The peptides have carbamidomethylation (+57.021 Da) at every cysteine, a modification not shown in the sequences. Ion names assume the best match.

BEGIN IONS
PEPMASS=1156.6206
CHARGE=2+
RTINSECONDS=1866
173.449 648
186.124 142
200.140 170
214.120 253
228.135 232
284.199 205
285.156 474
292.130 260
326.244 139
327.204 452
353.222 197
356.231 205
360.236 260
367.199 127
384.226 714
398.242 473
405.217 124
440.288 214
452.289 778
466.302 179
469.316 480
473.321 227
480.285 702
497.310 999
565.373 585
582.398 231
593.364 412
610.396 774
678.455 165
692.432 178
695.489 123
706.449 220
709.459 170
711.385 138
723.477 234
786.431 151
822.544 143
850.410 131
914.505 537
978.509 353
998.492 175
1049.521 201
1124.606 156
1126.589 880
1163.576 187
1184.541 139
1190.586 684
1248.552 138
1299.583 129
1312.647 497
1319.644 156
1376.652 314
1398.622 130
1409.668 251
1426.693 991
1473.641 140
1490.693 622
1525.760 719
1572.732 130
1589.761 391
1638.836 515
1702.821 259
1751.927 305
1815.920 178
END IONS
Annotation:
ion	m/z
y3 +GRK	360.236
y4 +I	473.321
y8	978.509
y10 +PD	1190.586
y11 +E	1319.644
y12 +G	1376.652
y13 +N	1490.693
y14 +V	1589.761
y16 +LL	1815.920
b3 +LGL	284.199
b4 +N	398.242
b5 +V	497.310
b6 +L	610.396
b7 +L	723.477
b8 +V	822.544
y8-CH4SO	914.505
y10-CH4SO	1126.589
y12-CH4SO	1312.647
y13-CH4SO	1426.693
y14-CH4SO	1525.760
y14-NH3	1572.732
y16-CH4SO	1751.927
b5-NH3	480.285
b6-NH3	593.364
b7-NH3	706.449
a5	469.316
a6	582.398
internal-GLN	285.156
internal-VLL	326.244
internal-LNV	327.204
internal-GLNV	384.226
internal-LNVL	440.288
Sequences that fit:
* LGLNVLLVNGEPDQM[+15.9949]TEIGRK (99%)
Calculated monoisotopic mass: 2311.2206 Da; Error: +2.6 ppm; Explained intensity: 66%; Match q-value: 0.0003; Protein: N-acetyl sugar amidotransferase (HMPREF0397_1941, D5RFF6); Protein positions: 83-103; Species: Fusobacterium nucleatum

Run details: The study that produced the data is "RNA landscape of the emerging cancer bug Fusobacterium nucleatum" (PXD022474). The biological material was derived from Fusobacterium nucleatum subsp. nucleatum ATCC 23726. The sample: strain: ATCC 23726. Cleaved with trypsin. Instrument: Orbitrap Fusion; fragmentation: HCD.